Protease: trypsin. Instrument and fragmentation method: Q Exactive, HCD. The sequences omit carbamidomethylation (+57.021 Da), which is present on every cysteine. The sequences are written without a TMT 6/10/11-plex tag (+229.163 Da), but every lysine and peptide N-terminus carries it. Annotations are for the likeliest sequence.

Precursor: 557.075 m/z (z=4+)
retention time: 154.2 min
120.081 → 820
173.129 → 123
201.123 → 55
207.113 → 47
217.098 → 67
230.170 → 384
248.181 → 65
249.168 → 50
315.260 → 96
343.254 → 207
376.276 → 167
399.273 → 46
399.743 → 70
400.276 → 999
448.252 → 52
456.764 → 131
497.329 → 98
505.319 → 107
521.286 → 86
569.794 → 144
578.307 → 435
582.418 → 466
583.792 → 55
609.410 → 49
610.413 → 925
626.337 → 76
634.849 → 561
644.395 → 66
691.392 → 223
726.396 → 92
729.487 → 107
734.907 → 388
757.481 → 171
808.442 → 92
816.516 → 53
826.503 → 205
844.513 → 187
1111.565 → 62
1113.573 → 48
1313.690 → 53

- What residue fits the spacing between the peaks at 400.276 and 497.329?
  The step is 97.053; proline (P) has residue mass 97.053 and matches it.

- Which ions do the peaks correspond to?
  y1 +K (376.28) | y2 +E (505.32) | y4++ +HR (399.74) | y5++ +N (456.76) | y6++ +E (521.29) | y7++ +N (578.31) | y8++ +L (634.85) | y9++ +L (691.39) | y10++ +S (734.91) | y11++ +F (808.44) | b1 +L (343.25) | b2 +G (400.28) | b3 +P (497.33) | b4 +L (610.41) | b5 +F (757.48) | b6 +S (844.51) | y3-NH3 (644.40) | y5-NH3++ (448.25) | y7-NH3++ (569.79) | y8-NH3++ (626.34) | y10-NH3++ (726.40) | b6-H2O (826.50) | a1 (315.26) | a4 (582.42) | a5 (729.49) | a6 (816.52) | int. SL-CO (173.13) | int. SL (201.12) | immonium F (120.08) | cleaved tag (230.17)

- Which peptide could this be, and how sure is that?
  1) LGPLFSLLNENHREK [99%]

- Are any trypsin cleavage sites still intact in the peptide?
  The missed-cleavage count is 1, with no cut after R13.

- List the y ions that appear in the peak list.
  y1, y2, y4, y5, y6, y7, y8, y9, y10 and y11.

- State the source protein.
  26S proteasome non-ATPase regulatory subunit 5 (PSMD5, Q16401), residues 46 to 60.

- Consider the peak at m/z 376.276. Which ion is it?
  The peak at m/z 376.276 is the ion y1, which here means the last residue (K), charge 1+.